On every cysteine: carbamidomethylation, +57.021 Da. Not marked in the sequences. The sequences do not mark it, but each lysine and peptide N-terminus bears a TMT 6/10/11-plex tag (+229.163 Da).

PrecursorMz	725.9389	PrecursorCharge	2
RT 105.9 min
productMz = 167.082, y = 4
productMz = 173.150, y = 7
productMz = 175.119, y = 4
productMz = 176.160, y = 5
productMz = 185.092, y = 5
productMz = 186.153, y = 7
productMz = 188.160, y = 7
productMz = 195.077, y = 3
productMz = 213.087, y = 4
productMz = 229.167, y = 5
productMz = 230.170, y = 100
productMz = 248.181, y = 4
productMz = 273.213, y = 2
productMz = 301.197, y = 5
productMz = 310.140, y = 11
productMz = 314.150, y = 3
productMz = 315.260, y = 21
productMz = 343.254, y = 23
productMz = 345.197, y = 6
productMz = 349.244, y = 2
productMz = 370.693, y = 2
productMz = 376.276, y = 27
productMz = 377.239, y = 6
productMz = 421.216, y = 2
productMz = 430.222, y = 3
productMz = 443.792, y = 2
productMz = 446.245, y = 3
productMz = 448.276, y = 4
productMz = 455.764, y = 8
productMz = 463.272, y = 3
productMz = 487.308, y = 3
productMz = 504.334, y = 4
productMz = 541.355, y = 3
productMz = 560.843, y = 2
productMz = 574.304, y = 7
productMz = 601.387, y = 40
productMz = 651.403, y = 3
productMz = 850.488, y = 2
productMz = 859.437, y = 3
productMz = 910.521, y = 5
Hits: {"LPTPPDPQK": "99%"}
PTMs: only the fixed ones
Elemental formula: C61[13C]8H113N13[15N]2O18
Explained intensity: 69%
Backbone bonds with an ion: 5 of 8
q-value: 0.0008
Measured neutral mass: 1449.863 Da
Order not fixed by the main ion series: P2-T3, P4-D6
Fragment ions: [(230.17, "cleaved tag"), (310.14, "PPD internal"), (315.26, "a1"), (343.25, "b1"), (376.28, "y1"), (455.76, "y6++"), (487.31, "y2-NH3"), (504.33, "y2"), (541.36, "b3"), (601.39, "y3"), (850.49, "b6"), (910.52, "y6")]

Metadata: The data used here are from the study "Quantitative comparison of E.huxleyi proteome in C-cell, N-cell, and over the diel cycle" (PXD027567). The sample derives from Emiliania huxleyi. Cells sonicated in SDS buffer, FASP/on-filter tryptic digest, TMT labelling, C18 desalting; nanoLC (EASY-nLC 1000, C18, 4 h gradient) on Q Exactive HF. Protease for the digest: trypsin. Tandem mass spectra were obtained on Q Exactive HF by means of HCD fragmentation.